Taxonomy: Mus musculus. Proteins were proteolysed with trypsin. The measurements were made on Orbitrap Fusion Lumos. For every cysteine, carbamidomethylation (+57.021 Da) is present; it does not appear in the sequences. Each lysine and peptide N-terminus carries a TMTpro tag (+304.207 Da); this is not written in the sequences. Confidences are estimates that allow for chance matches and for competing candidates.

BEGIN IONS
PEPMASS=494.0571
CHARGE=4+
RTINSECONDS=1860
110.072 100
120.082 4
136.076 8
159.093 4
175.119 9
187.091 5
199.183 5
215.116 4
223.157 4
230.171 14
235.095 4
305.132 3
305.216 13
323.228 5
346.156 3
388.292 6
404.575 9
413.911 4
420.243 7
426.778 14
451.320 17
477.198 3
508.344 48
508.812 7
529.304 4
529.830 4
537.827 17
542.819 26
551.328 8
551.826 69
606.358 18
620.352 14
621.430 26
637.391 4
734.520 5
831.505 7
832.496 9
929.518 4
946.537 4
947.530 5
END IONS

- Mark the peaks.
  110.07 H immonium, 136.08 Y immonium, 305.22 whole tag, 413.91 b5^3, 420.24 b1, 426.78 b2^2, 451.32 y1, 508.34 y2, 542.82 b4-18^2, 551.83 b4^2, 620.35 b5^2, 621.43 y3, 734.52 y4

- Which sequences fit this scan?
  DKYSHLIGK (high)

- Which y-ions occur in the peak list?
  y1, y2, y3 and y4.

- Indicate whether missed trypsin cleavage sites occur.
  1 found, after K2.

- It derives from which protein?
  Sperm-associated antigen 7 (Spag7, Q7TNE3), residues 165 to 173.